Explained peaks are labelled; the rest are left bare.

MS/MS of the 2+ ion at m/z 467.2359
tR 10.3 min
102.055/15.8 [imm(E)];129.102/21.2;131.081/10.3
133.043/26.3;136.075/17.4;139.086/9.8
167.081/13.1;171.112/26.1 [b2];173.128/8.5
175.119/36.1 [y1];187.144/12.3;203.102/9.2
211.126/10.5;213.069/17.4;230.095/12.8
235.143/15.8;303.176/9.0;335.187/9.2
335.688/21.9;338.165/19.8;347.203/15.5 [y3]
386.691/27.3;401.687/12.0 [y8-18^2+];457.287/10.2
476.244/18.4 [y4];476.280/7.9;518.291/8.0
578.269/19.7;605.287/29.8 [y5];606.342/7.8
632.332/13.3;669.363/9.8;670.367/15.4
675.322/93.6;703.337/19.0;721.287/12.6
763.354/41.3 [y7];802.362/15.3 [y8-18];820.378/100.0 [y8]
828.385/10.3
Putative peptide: IGSAEEATR [confident]
Molecular formula: C37H64N12O16
Monoisotopic mass: 932.4563 Da
Matched intensity: 38%
Protein: Glyoxylate reductase/hydroxypyruvate reductase (LOC116287637, A0A6P8H3Z9)
Residues: 289-297
Peptide ends: one end was not made by the enzyme

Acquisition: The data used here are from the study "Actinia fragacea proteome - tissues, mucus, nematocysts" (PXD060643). Derived from Actinia fragacea. Protein cleavage by trypsin. Analysis was carried out on Q Exactive HF.